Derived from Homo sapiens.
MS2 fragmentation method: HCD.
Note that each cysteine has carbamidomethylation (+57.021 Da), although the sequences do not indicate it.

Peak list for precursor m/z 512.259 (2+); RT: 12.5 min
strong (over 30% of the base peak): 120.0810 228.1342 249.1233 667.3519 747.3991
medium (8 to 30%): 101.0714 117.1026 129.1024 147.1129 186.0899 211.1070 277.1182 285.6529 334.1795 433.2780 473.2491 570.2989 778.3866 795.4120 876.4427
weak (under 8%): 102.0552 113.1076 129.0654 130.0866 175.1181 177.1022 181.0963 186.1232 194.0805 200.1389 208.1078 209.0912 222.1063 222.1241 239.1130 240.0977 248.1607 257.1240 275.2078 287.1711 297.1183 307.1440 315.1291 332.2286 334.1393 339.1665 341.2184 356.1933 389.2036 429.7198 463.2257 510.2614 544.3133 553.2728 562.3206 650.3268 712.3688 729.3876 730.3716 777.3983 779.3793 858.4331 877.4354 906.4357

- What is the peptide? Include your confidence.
  - FEGQETGKK | 0.99

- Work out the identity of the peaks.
  m/z 101.0714: immonium Q
m/z 102.0552: immonium E
m/z 120.0810: immonium F
m/z 129.1024: y1-H2O
m/z 130.0866: y1-NH3
m/z 147.1129: y1
m/z 186.1232: int GK
m/z 249.1233: a2
m/z 275.2078: y2
m/z 277.1182: b2
m/z 287.1711: int TGK
m/z 297.1183: int EGQ-H2O
m/z 315.1291: int EGQ
m/z 332.2286: y3
m/z 334.1393: b3
m/z 429.7198: y8-H2O^2+
m/z 433.2780: y4
m/z 544.3133: y5-H2O
m/z 562.3206: y5
m/z 729.3876: y7-H2O
m/z 730.3716: y7-NH3
m/z 747.3991: y7
m/z 858.4331: y8-H2O
m/z 876.4427: y8

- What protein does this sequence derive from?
  Glycine--tRNA ligase (GARS1, P41250), residues 726 to 734.

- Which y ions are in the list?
  y1, y2, y3, y4, y5, y7 and y8.

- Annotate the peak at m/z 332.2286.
  Assignment for m/z 332.2286: y3, i.e. the last 3 residues (GKK), charge 1+.